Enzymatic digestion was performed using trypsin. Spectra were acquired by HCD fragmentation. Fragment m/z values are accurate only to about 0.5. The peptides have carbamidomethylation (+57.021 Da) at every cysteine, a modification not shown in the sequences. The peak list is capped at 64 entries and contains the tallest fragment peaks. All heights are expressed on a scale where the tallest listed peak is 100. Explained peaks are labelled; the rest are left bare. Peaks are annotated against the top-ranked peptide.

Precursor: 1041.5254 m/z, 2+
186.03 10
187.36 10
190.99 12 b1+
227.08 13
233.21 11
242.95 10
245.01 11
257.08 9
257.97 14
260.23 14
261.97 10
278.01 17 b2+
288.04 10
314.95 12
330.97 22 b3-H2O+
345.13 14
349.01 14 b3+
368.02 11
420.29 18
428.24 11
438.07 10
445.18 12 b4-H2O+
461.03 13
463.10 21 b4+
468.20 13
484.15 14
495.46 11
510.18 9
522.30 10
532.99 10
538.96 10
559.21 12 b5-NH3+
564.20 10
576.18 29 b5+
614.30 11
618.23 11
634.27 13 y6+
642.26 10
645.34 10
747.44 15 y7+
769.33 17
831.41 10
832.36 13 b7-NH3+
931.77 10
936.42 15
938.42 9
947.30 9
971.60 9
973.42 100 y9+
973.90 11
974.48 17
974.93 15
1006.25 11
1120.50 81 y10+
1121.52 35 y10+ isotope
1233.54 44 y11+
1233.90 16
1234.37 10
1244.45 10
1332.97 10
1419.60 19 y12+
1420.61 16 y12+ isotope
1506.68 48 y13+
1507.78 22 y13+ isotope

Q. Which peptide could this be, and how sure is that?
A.
1. [Carbamyl]-FSANLSWLFPELSGFPAR, 85%
2. something unlisted, 15%

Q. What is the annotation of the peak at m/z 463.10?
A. m/z 463.10 represents b4+, namely the first 4 residues (FSAN), charge 1+.